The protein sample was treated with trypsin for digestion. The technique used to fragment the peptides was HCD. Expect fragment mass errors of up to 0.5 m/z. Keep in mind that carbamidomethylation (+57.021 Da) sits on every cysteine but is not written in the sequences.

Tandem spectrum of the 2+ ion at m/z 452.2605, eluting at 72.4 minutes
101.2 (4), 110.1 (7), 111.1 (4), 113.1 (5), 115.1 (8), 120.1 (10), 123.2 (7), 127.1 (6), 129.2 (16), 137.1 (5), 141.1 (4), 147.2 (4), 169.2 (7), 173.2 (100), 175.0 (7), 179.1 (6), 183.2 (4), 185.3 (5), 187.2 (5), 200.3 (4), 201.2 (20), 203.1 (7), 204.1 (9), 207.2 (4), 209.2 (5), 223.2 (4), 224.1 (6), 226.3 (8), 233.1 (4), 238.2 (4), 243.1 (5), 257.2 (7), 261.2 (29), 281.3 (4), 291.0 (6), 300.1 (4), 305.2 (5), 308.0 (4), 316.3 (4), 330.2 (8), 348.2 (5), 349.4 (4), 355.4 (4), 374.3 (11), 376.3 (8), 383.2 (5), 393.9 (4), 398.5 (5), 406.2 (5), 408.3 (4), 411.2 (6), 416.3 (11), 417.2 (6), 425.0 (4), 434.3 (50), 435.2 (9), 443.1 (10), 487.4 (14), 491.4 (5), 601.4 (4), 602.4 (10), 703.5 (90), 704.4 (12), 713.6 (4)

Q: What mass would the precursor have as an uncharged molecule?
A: Applying (m/z − 1.00728) × 2 yields 902.506 Da.

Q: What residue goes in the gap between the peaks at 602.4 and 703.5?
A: Between the peaks lies a gap of 101.1, matching threonine (T), for which the residue mass is 101.0.

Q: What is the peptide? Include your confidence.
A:
1) SLTDLLGGK, 99%

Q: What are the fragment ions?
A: y(1)+ at 147.2 | y(2)+ at 204.1 | y(3)+ at 261.2 | y(4)+ at 374.3 | y(5)+ at 487.4 | y(6)+ at 602.4 | y(7)+ at 703.5 | b(2)+ at 201.2 | y(1)-H2O+ at 129.2 | b(2)-H2O+ at 183.2 | a(2)+ at 173.2 | parent-H2O++ at 443.1 | y(7)+ isotope at 704.4

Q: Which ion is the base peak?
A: The peak at m/z 173.2 is the ion a(2)+, which here means the first 2 residues (SL), charge 1+, minus CO.

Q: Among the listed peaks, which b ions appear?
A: b2.